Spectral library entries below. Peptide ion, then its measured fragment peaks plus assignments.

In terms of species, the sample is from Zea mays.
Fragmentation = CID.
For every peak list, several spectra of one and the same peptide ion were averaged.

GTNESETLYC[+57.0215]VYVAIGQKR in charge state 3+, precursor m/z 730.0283
(402.1523, 28) <b4>
(488.2864, 33) <y4>
(597.3163, 20) <y10++>
(600.2202, 19) <b6-H2O>
(601.3678, 37) <y5>
(672.4066, 85) <y6>
(678.8479, 50) <y11++>
(679.3470, 51) <y11++ M+1>
(718.6783, 21)
(724.0123, 21) <precursor-H2O+++>
(724.6788, 26)
(735.3907, 36) <y12++>
(771.4744, 39) <y7>
(785.9103, 54) <y13++>
(786.4144, 58) <y13++ M+1>
(850.4340, 52) <y14++>
(893.9507, 100) <y15++>
(934.5333, 72) <y8>
(949.4645, 16) <y16-H2O++>
(958.4731, 32) <y16++>
(1015.4944, 32) <y17++>
(1035.6105, 8)
Conf.: 0.99

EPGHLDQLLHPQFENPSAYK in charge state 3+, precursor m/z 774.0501
(310.1711, 3) <y2>
(375.1705, 2)
(403.1617, 3) <b4-H2O>
(421.1749, 2) <b4>
(488.2528, 2)
(506.2672, 1) <a5>
(516.2434, 3) <b5-H2O>
(534.2592, 2) <b5>
(561.7783, 5) <b10-H2O++>
(565.2880, 2) <y5>
(570.7830, 4) <b10++>
(590.7753, 11) <y10++>
(631.2752, 2) <b6-H2O>
(635.6339, 1)
(659.3034, 4) <y11++>
(674.3318, 1) <b12-H2O++>
(679.3327, 2) <y6>
(679.6709, 3) <y17+++>
(698.6736, 5) <y18+++>
(731.0244, 9) <y19+++>
(759.3275, 2) <b7-H2O>
(762.3646, 3)
(768.0343, 100) <precursor-H2O+++>
(768.2930, 2)
(776.0318, 2)
(777.3456, 1) <b7>
(808.3716, 2) <y7>
(836.4095, 2) <y14++>
(836.9189, 2) <y14++ M+1>
(869.4088, 2) <b15-H2O++>
(869.9062, 3) <b15-NH3++>
(872.4159, 3) <b8-H2O>
(878.4156, 2) <b15++>
(890.4200, 1) <b8>
(893.9294, 5) <y15++>
(894.4287, 6) <y15++ M+1>
(950.4719, 7) <y16++>
(955.4402, 3) <y8>
(961.4443, 2) <b17-H2O++>
(970.9537, 1)
(985.4947, 3) <b9-H2O>
(988.4700, 1)
(996.9705, 3) <b18-H2O++>
(1003.5093, 4) <b9>
(1005.9729, 2) <b18++>
(1019.4970, 2)
(1047.5142, 2) <y18++>
(1048.0088, 4) <y18++ M+1>
(1078.4960, 1) <b19-H2O++>
(1087.4971, 1) <b19++>
(1122.5568, 3) <b10-H2O>
(1140.5667, 3) <b10>
(1180.5450, 7) <y10>
Conf.: 0.99

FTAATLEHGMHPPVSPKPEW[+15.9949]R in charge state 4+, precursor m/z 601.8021
(231.1076, 30) <b2-H2O>
(377.1863, 21) <y2>
(556.2896, 26) <y9++>
(592.2191, 13)
(604.8140, 100) <y10++>
(671.9926, 28) <y17+++>
(680.3269, 23)
(695.6699, 39) <y18+++>
(719.3507, 38) <y19+++>
(731.3760, 18) <y5>
(753.0311, 27) <y20+++>
(767.3750, 26) <y13++>
(806.3467, 18)
(811.3641, 20)
(828.4245, 71) <y6>
(832.4419, 14)
(835.9018, 33) <y14++>
(877.3848, 31)
(900.4215, 31) <y15++>
(915.4566, 53) <y7>
(948.4221, 27)
(956.9699, 17) <y16++>
(957.4632, 25) <y16++ M+1>
(1007.4900, 20) <y17++>
(1014.5203, 18) <y8>
(1049.4727, 13)
(1111.5741, 28) <y9>
(1208.6265, 28) <y10>
Conf.: 0.99